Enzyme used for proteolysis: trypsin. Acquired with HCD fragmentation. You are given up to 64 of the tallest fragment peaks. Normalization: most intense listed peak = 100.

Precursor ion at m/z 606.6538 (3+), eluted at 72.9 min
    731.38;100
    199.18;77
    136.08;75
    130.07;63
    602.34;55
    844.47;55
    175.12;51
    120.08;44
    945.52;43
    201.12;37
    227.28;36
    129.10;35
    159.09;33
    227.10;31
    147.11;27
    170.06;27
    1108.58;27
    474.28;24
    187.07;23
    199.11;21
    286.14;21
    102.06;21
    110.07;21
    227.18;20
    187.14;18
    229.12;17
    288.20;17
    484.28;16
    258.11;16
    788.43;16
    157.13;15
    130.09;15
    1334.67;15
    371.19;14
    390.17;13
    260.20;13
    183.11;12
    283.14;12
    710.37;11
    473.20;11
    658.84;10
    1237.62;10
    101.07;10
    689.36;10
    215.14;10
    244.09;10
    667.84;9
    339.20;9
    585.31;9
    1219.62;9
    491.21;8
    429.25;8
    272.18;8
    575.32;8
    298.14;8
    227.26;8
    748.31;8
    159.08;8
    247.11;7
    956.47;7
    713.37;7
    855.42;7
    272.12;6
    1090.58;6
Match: LIGEAPEYTLEQWLR
Estimated confidence: confident, 99%
Mods: none | Elemental formula: C84H128N20O25 | Precursor error: +2.0 ppm | Intensity explained: 63% | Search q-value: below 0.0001 | Order taken from the database: G3-A5
What each peak is: 101.07 = Imm-Q; 102.06 = Imm-E; 136.08 = Imm-Y; 159.08 = GE-CO internal; 159.09 = Imm-W; 175.12 = y1; 187.07 = GE internal; 187.14 = TL-CO internal; 199.11 = PE-CO internal; 199.18 = a2; 215.14 = TL internal; 227.10 = PE internal; 227.18 = b2; 258.11 = EQ internal; 288.20 = y2; 298.14 = EAP internal; 371.19 = LEQ internal; 390.17 = PEY internal; 474.28 = y3; 484.28 = b5; 491.21 = PEYT internal; 585.31 = y4-NH3; 602.34 = y4; 658.84 = y10-H2O²⁺; 667.84 = y10²⁺; 710.37 = b7; 713.37 = y5-H2O; 731.38 = y5; 844.47 = y6; 855.42 = b8-H2O; 945.52 = y7; 956.47 = b9-H2O; 1108.58 = y8; 1219.62 = y9-H2O; 1237.62 = y9; 1334.67 = y10